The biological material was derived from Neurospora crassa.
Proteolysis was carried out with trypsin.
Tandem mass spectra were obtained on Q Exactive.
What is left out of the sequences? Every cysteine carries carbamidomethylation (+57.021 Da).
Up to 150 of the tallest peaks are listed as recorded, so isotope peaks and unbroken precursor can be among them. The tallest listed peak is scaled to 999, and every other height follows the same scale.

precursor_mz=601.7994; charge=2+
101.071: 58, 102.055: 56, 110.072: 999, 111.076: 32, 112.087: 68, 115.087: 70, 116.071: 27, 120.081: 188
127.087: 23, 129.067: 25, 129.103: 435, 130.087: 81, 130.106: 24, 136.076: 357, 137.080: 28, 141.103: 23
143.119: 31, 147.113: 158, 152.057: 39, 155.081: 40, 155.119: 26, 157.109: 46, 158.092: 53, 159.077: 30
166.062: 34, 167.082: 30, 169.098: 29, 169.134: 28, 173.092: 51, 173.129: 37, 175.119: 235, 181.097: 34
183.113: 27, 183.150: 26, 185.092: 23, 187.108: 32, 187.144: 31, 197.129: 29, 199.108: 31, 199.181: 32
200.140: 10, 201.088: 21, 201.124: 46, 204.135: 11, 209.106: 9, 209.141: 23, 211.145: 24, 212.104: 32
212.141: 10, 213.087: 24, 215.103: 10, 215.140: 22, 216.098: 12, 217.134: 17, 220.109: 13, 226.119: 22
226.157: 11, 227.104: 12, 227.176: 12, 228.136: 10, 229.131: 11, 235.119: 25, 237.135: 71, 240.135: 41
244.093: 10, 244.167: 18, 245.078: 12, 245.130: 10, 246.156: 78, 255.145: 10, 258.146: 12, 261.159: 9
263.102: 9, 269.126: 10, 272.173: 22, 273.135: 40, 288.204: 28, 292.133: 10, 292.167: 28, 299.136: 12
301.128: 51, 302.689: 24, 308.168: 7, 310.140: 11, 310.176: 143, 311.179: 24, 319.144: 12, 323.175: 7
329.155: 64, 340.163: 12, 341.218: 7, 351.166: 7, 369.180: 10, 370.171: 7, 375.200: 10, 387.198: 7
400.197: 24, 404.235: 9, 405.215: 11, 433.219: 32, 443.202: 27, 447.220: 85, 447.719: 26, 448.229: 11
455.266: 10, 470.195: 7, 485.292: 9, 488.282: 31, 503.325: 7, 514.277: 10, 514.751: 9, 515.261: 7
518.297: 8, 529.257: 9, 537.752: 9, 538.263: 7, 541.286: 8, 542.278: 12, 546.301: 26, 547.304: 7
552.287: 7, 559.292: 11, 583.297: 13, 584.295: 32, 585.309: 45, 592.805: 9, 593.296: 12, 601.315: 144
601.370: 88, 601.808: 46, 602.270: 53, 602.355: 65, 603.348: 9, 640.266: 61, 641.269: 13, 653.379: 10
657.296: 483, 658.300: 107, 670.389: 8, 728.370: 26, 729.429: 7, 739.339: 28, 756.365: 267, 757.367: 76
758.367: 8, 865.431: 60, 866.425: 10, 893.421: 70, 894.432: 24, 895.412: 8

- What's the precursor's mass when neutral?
  1201.584 Da, found by subtracting 1.00728 from the m/z and multiplying the difference by 2.

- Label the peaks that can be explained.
  147.113 y1 +K
310.176 y2 +Y
546.301 y4 +VH
329.155 b3 +RGD
443.202 b4 +N
542.278 b5 +V
657.296 b6 +D
756.365 b7 +V
893.421 b8 +H
447.220 b8(2+)
129.103 y1-H2O
130.087 y1-NH3
292.167 y2-H2O
514.751 y9-H2O(2+)
640.266 b6-NH3
739.339 b7-NH3
370.171 b7-NH3(2+)
514.277 a5
728.370 a7
865.431 a8
592.805 p-H2O(2+)
593.296 p-NH3(2+)
187.108 internal-VD-CO
209.141 internal-VH-CO
215.103 internal-VD
237.135 internal-VH
273.135 internal-HY-CO
301.128 internal-HY
400.197 internal-VHY
110.072 imm. H
112.087 imm. R-NH3
136.076 imm. Y
111.076 imm. H isotope
130.106 y1-H2O isotope
137.080 imm. Y isotope
311.179 y2 isotope
447.719 b8(2+) isotope
547.304 y4 isotope
641.269 b6-NH3 isotope
658.300 b6 isotope
757.367 b7 isotope
758.367 b7 2nd isotope
894.432 b8 isotope

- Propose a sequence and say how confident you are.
  RGDNVDVHYK
ID confidence: 99%
Next best: n/a

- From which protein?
  FK506-binding protein 1A (fkr-2, P20080), residues 25 to 34.

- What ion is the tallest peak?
  m/z 110.072 corresponds to imm. H, i.e. the immonium ion of histidine.